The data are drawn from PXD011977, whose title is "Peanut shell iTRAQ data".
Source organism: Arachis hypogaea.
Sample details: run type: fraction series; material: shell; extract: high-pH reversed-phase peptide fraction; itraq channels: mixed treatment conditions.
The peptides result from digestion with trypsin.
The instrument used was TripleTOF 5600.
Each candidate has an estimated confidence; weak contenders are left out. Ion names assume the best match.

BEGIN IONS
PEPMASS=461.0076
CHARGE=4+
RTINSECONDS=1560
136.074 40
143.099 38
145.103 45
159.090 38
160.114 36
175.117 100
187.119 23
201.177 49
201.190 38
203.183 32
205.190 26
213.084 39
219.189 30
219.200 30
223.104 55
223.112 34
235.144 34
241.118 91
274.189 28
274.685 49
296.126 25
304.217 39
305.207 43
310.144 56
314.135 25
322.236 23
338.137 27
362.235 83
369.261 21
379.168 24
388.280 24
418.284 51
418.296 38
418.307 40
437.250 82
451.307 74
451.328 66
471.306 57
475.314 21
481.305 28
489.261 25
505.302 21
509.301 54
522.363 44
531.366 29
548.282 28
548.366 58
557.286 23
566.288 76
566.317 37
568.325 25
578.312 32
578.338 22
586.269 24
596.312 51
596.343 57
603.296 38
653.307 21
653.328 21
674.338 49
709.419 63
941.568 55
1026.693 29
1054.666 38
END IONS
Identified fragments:
274.685 → y2²⁺
362.235 → b1
481.305 → a2
509.301 → b2
548.366 → y2
596.343 → b3
709.419 → b4
First choice: [+304.2054]-GFSLPDTTGLPK[+304.2054]
Chance of being right: 90%
Chemical formula: C70[13C]14H137N19[15N]2O24 | Calculated mass: 1840.0556 Da | Neutral mass: 1840.001 Da | Residues whose order the peaks leave open: P5-L10, P11-K12